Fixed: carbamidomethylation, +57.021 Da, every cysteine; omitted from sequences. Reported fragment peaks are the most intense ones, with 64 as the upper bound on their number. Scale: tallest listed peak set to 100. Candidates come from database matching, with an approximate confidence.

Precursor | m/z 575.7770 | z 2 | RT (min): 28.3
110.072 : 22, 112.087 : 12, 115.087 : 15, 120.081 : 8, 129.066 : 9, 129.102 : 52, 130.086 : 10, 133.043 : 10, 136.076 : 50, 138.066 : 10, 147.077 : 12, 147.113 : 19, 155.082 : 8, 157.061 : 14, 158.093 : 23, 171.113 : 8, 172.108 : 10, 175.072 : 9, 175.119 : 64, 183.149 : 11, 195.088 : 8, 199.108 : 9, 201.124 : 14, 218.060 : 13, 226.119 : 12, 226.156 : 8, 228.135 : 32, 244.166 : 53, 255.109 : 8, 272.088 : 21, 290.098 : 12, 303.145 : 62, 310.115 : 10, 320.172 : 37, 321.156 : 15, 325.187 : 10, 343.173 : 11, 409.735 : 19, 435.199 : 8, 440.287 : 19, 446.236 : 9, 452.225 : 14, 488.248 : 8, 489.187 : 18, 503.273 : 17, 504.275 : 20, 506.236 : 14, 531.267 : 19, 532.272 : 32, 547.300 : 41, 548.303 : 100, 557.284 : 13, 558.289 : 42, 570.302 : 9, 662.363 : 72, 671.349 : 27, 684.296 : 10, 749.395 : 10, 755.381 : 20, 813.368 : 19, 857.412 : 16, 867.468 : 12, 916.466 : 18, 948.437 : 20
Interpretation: GCDRPINYR
Match confidence: 99%
Competing matches: none in contention
Monoisotopic mass: 1149.5349 Da | Mass error: +3.9 ppm | Bonds covered: 6 of 8 | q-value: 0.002 | From protein: Prostaglandin reductase-3 (Ptgr3, Q8BGC4) | Protein's organism: Mus musculus | Measured neutral mass: 1149.539 Da | Termini: one end was not made by the enzyme | Order not shown by the fragments: G1-C2, P5-I6
Matched peaks: 175.119 = y1 +R, 452.225 = y3 +NY, 662.363 = y5 +PI, 409.735 = y6^2 +R, 218.060 = b2 +GC, 489.187 = b4 +DR, 813.368 = b7 +PIN, 158.093 = y1-17, 320.172 = y2-18, 321.156 = y2-17, 435.199 = y3-17, 547.300 = y4-18, 916.466 = y7-17, 325.187 = internal-PIN, 488.248 = internal-PINY, 112.087 = immonium R-17, 133.043 = immonium C(cam), 136.076 = immonium Y

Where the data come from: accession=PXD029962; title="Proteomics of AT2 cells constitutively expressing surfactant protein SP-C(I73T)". Organism(s): Mus musculus. Conditions of this sample: strain: C57BL/6J; material: isolated lung alveolar type 2 cells; genotype: Sftpc I73T knock-in (I73T/CreERT). Proteins were proteolysed with trypsin. Mass spectrometer: Q Exactive HF. Fragmentation method: HCD.